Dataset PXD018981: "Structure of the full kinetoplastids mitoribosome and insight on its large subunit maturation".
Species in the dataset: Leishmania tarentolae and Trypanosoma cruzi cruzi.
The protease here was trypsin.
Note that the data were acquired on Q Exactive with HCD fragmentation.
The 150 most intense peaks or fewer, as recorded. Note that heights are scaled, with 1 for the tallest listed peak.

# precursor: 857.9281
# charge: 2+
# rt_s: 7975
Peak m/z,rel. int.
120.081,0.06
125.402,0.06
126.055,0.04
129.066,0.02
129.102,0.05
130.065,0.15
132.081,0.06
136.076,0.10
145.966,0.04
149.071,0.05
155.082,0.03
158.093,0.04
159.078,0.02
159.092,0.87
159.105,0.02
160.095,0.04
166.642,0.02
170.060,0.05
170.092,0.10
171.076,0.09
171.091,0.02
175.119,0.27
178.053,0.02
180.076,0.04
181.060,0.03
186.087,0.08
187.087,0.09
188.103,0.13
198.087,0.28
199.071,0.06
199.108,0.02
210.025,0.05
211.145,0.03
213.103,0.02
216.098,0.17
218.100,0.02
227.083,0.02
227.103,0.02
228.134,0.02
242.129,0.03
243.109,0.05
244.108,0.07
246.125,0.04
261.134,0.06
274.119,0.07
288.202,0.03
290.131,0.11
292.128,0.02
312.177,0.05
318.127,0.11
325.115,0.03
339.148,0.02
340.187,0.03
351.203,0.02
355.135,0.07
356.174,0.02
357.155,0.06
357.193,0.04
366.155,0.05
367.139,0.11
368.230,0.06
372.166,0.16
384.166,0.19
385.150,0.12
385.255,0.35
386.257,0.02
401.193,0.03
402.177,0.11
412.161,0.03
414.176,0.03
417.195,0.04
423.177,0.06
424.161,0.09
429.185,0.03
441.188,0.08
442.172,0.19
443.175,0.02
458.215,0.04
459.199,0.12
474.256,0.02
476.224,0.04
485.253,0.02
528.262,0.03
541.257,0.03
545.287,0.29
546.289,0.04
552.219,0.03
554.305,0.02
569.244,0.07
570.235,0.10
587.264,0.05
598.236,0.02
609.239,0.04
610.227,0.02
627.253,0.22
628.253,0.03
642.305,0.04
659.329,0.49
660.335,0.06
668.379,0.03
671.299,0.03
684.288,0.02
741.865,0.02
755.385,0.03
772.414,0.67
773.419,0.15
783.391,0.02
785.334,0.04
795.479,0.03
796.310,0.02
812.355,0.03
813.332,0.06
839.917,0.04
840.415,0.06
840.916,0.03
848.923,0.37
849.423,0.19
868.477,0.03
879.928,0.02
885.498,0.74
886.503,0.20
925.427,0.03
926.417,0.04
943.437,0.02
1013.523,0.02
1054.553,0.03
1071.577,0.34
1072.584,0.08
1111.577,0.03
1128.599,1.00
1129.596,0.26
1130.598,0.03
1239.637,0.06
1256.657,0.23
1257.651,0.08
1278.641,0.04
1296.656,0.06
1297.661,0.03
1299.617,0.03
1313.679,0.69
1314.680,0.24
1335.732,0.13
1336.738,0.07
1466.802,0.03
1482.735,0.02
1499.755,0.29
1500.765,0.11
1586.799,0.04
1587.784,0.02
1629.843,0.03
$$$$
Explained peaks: 175.12 -> y1 +R, 288.20 -> y2 +L, 385.26 -> y3 +P, 545.29 -> y4 +C(+57.02), 659.33 -> y5 +N, 772.41 -> y6 +L, 885.50 -> y7 +L, 1071.58 -> y8 +W, 1128.60 -> y9 +G, 1256.66 -> y10 +Q, 1313.68 -> y11 +G, 1499.76 -> y12 +W, 1586.80 -> y13 +S, 216.10 -> b2 +QS, 402.18 -> b3 +W, 459.20 -> b4 +G, 943.44 -> b8, 158.09 -> y1-NH3, 368.23 -> y3-NH3, 528.26 -> y4-NH3, 642.31 -> y5-NH3, 755.39 -> y6-NH3, 868.48 -> y7-NH3, 1054.55 -> y8-NH3, 1111.58 -> y9-NH3, 1239.64 -> y10-NH3, 1296.66 -> y11-NH3, 1482.74 -> y12-NH3, 741.87 -> y12-NH3++, 198.09 -> b2-H2O, 199.07 -> b2-NH3, 384.17 -> b3-H2O, 385.15 -> b3-NH3, 441.19 -> b4-H2O, 442.17 -> b4-NH3, 569.24 -> b5-H2O, 570.24 -> b5-NH3, 627.25 -> b6-NH3, 812.36 -> b7-H2O, 813.33 -> b7-NH3, 925.43 -> b8-H2O, 926.42 -> b8-NH3, 188.10 -> a2, 848.92 -> prec-H2O++, 186.09 -> int. GQ, 211.15 -> int. PL, 228.13 -> int. LN, 243.11 -> int. GQG, 244.11 -> int. WG, 246.13 -> int. SW-CO, 274.12 -> int. SW, 357.19 -> int. GWL, 372.17 -> int. WGQ, 429.19 -> int. WGQG, 485.25 -> int. QGWL, 159.09 -> Imm-W, 160.10 -> Imm-W 13C, 386.26 -> y3 13C, 443.18 -> b4-NH3 13C, 546.29 -> y4 13C, 628.25 -> b6-NH3 13C, 660.34 -> y5 13C, 773.42 -> y6 13C, 849.42 -> prec-H2O++ 13C, 886.50 -> y7 13C, 1072.58 -> y8 13C, 1129.60 -> y9 13C, 1130.60 -> y9 13C2, 1257.65 -> y10 13C, 1297.66 -> y11-NH3 13C, 1314.68 -> y11 13C, 1500.77 -> y12 13C
Top hit: QSWGQGWLLNC(+57.02)PLR
Reliability: 0.99
Other candidates: n/a
Modified residues: carbamidomethylation on C11
Mass error: +0.4 ppm
Explained intensity: 77%
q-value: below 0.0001
Species: Leishmania tarentolae